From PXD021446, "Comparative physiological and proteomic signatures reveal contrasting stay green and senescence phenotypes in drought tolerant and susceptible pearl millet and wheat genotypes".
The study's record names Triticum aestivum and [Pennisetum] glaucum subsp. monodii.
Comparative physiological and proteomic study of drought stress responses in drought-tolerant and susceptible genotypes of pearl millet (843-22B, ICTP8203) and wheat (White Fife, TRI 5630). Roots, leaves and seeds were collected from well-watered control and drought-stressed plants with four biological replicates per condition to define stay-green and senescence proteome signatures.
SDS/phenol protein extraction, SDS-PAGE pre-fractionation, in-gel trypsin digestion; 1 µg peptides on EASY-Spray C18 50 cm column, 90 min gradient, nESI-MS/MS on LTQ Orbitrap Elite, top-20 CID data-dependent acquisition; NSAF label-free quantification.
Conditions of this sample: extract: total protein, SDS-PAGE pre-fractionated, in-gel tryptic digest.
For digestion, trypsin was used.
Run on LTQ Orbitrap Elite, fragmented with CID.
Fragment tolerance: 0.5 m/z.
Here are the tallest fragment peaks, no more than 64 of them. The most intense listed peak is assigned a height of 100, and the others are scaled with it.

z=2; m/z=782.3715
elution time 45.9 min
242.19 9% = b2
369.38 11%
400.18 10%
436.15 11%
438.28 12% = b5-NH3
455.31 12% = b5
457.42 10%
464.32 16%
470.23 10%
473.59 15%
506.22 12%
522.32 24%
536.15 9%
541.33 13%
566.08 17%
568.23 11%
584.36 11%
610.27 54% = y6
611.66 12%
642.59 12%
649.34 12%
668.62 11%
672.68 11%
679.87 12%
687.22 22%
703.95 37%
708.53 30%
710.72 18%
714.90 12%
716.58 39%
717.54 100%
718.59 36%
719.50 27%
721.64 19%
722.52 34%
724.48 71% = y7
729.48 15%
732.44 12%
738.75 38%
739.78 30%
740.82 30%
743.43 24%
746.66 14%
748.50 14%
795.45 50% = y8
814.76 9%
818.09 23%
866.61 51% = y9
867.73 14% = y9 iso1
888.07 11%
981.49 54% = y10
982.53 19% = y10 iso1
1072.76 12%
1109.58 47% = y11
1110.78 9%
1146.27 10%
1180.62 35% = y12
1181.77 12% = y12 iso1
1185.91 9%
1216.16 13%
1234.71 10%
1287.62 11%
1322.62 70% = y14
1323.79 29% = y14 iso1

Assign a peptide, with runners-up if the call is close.
LQAAAQDAANSSSSSR
Estimated probability: 99%
Could also be: none in contention

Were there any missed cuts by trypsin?
There are none.